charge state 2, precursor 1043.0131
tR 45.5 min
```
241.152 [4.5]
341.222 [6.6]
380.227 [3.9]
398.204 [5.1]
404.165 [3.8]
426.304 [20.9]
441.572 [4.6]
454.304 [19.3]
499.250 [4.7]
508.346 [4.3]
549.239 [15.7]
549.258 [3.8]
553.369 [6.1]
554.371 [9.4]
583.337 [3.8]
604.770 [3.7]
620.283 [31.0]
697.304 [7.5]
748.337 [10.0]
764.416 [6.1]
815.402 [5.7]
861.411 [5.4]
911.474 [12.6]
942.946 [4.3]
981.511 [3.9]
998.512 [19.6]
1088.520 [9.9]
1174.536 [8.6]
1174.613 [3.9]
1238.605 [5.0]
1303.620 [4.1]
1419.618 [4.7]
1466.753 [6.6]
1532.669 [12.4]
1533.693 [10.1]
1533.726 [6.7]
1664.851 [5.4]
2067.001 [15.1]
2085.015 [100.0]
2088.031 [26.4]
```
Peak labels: precursor+ at 2085.015, y5+ at 620.283, a5+ at 426.304, b10+ at 998.512, b5+ at 454.304, y4+ at 549.239, b9+ at 911.474, y13+ at 1532.669, y6+ at 748.337, y10+ at 1174.536, b4+ at 341.222, b8-H2O+ at 764.416, b6+ at 553.369, y7+ at 861.411, b16+ at 1664.851, y11+ at 1303.620, y3-NH3+ at 404.165
Best match: ALVGLVNDESPEIQAQC[Carbamidomethyl]NK
How sure: 99%
Other possibilities: none close
Modified residues: carbamidomethylation on C17; Calculated mass: 2084.0208 Da; Precursor mass error: -4.4 ppm; Explained intensity: 65%; Bond coverage: 11 of 18; Protein: TELO2-interacting protein 1 homolog (TTI1, O43156); Residues: 335-353; Organism: Homo sapiens; Observed mass: 2084.012 Da

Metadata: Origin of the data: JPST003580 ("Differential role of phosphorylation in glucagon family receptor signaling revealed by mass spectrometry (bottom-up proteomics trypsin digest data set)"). Organism of origin: Homo sapiens. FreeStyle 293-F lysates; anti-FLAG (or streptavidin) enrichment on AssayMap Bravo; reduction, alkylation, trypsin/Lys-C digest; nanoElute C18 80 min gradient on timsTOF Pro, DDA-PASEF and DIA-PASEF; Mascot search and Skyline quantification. Sample conditions: strain: FreeStyle 293-F; material: cells; treatment: vehicle (DMSO); time: 10 min. Enzyme used for proteolysis: trypsin.